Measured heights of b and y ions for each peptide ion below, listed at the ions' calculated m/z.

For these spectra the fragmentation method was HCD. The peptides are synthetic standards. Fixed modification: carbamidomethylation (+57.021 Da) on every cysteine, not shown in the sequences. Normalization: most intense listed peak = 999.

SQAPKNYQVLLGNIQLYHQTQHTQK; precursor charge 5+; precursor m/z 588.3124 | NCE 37
147.11 <218> [y1]
216.10 <999> [b2]
275.17 <142> [y2]
287.14 <314> [b3]
376.22 <253> [y3]
459.23 <173> [b8^2]
504.25 <266> [y8^2]
508.76 <115> [b9^2]
513.28 <232> [y4]
585.79 <98> [y9^2]
626.33 <85> [b6]
641.34 <84> [y5]
641.35 <84> [y16^3]
642.33 <214> [y10^2]
674.37 <55> [y17^3]
706.36 <114> [y11^2]
742.38 <213> [y6]
762.90 <107> [y12^2]
763.92 <50> [b14^2]
766.41 <57> [b20^3]
789.39 <116> [b7]
809.42 <59> [y20^3]
819.92 <66> [y13^2]
848.43 <320> [y14^2]
870.44 <213> [y7]
904.97 <122> [y15^2]
917.45 <178> [b8]
961.52 <51> [y16^2]
1007.50 <229> [y8]
1016.52 <114> [b9]
1170.57 <168> [y9]
1283.65 <88> [y10]

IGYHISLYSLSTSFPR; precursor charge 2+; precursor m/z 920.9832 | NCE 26
272.17 <116> [y2]
419.24 <70> [y3]
471.24 <494> [b4]
584.32 <514> [b5]
671.35 <144> [b6]
694.35 <77> [y6]
754.40 <326> [y13^2]
784.44 <90> [b7]
807.44 <61> [y7]
835.93 <59> [y14^2]
864.44 <76> [y15^2]
894.47 <212> [y8]
947.50 <103> [b8]
1057.53 <352> [y9]
1147.61 <53> [b10]
1170.62 <158> [y10]
1257.65 <999> [y11]
1370.73 <260> [y12]

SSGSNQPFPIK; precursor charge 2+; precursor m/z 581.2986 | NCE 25
147.11 <301> [y1]
175.07 <297> [b2]
232.09 <48> [b3]
260.20 <62> [y2]
319.12 <75> [b4]
357.25 <824> [y3]
422.24 <32> [y7^2]
433.17 <81> [b5]
465.76 <30> [y8^2]
494.27 <157> [y9^2]
504.32 <85> [y4]
537.78 <161> [y10^2]
561.23 <187> [b6]
601.37 <999> [y5]
658.28 <20> [b7]
729.43 <112> [y6]
805.35 <161> [b8]
843.47 <252> [y7]
902.40 <9> [b9]
930.50 <179> [y8]
987.53 <641> [y9]
1015.48 <105> [b10]
1074.56 <20> [y10]

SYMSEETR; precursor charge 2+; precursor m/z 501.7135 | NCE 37
175.12 <160> [y1]
251.10 <268> [b2]
276.17 <394> [y2]
382.14 <4> [b3]
405.21 <142> [y3]
534.25 <129> [y4]
621.28 <799> [y5]
752.32 <999> [y6]
915.39 <24> [y7]

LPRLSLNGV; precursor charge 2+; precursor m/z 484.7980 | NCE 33
118.09 <376> [y1]
175.11 <698> [y2]
211.14 <55> [b2]
284.18 <52> [b5^2]
289.15 <87> [y3]
367.25 <185> [b3]
397.75 <31> [b7^2]
426.26 <53> [b8^2]
480.33 <96> [b4]
567.36 <708> [b5]
680.45 <725> [b6]
758.45 <101> [y7]
794.49 <999> [b7]
851.51 <562> [b8]
855.50 <458> [y8]

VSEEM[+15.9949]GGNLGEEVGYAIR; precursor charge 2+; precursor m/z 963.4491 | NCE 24
175.12 <298> [y1]
187.11 <10> [b2]
288.20 <182> [y2]
316.15 <11> [b3]
359.24 <518> [y3]
445.19 <108> [b4]
522.30 <140> [y4]
579.32 <832> [y5]
592.23 <162> [b5]
649.25 <59> [b6]
678.39 <276> [y6]
706.27 <64> [b7]
741.36 <146> [y14^2]
805.88 <199> [y15^2]
807.44 <272> [y7]
820.31 <151> [b8]
870.40 <224> [y16^2]
913.91 <157> [y17^2]
933.40 <444> [b9]
936.48 <180> [y8]
990.42 <65> [b10]
993.50 <999> [y9]
1106.58 <255> [y10]
1119.46 <96> [b11]
1220.63 <117> [y11]
1248.50 <113> [b12]
1277.65 <112> [y12]
1334.67 <296> [y13]
1347.57 <157> [b13]
1404.59 <30> [b14]
1481.71 <84> [y14]
1567.66 <69> [b15]
1638.70 <16> [b16]
1751.78 <32> [b17]

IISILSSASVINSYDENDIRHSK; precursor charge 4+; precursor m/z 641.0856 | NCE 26
147.11 <55> [y1]
227.18 <438> [b2]
234.14 <36> [y2]
314.21 <198> [b3]
320.70 <19> [y5^2]
371.20 <23> [y3]
427.29 <102> [b4]
493.23 <20> [y12^3]
499.75 <24> [y8^2]
527.30 <28> [y4]
530.92 <78> [y13^3]
540.38 <60> [b5]
557.27 <108> [y9^2]
563.94 <19> [y14^3]
616.63 <22> [y16^3]
638.80 <209> [y10^2]
640.39 <39> [y5]
645.64 <18> [y17^3]
682.32 <366> [y11^2]
714.44 <23> [b7]
739.34 <999> [y12^2]
795.88 <792> [y13^2]
845.41 <167> [y14^2]
869.46 <41> [y7]
872.51 <39> [b9]
888.93 <301> [y15^2]
924.45 <87> [y16^2]
967.96 <88> [y17^2]
998.50 <28> [y8]
1011.48 <170> [y18^2]
1068.02 <99> [y19^2]

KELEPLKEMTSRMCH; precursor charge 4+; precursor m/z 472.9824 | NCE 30
156.08 <999> [y1]
258.14 <28> [b2]
299.17 <17> [b5^2]
316.11 <26> [y2]
371.23 <55> [b3]
393.84 <102> [y9^3]
461.69 <58> [y7^2]
463.89 <650> [y11^3]
500.27 <197> [b4]
506.90 <32> [y12^3]
526.21 <225> [y8^2]
544.59 <114> [y13^3]
578.62 <57> [b14^3]
587.61 <241> [y14^3]
590.26 <413> [y9^2]
597.32 <86> [b5]
646.80 <62> [y10^2]
695.33 <351> [y11^2]
710.41 <51> [b6]
759.85 <54> [y12^2]